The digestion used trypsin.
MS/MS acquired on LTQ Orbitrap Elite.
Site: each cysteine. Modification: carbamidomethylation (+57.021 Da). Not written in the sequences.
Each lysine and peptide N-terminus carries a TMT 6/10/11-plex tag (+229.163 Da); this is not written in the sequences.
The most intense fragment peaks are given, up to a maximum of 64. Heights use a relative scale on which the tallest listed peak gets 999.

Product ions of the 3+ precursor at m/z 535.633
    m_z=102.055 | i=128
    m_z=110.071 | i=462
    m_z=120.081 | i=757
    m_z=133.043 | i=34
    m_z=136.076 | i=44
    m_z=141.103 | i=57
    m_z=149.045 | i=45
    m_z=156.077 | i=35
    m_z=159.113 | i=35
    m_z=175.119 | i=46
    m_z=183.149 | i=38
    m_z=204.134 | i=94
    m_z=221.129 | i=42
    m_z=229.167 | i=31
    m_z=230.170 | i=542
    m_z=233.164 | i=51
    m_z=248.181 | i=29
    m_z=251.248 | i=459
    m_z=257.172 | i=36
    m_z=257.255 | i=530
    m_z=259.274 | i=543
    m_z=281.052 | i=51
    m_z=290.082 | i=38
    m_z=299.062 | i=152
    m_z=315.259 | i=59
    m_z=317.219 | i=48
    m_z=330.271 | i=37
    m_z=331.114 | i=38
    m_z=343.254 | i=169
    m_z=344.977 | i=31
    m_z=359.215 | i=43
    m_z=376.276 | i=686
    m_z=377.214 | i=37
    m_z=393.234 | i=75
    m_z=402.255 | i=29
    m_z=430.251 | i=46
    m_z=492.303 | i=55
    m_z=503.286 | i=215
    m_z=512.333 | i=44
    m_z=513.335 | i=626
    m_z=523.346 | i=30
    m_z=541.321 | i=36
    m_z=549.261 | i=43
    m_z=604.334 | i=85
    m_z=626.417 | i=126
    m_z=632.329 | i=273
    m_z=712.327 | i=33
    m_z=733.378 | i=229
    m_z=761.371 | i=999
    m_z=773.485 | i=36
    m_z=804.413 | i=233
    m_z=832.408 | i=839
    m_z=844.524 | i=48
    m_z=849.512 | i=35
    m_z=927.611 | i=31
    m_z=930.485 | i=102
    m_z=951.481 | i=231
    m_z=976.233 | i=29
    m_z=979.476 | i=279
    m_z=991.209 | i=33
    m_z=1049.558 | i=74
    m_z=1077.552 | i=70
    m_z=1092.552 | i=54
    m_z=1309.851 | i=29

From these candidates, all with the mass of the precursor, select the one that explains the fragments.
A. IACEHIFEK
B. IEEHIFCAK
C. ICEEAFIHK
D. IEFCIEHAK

It's C: ICEEAFIHK.

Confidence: 0.99
Assignments: imm(E) (102.055) | imm(H) (110.071) | imm(F) (120.081) | imm(C(cam)) (133.043) | tag ion (230.170) | y2^2 (257.172) | CE internal (290.082) | a1 (315.259) | b1 (343.254) | y1 (376.276) | b2 (503.286) | y2 (513.335) | a3 (604.334) | y3 (626.417) | b3 (632.329) | a4 (733.378) | b4 (761.371) | y4 (773.485) | a5 (804.413) | b5 (832.408) | y5 (844.524) | a6 (951.481) | b6 (979.476) | b7 (1092.552)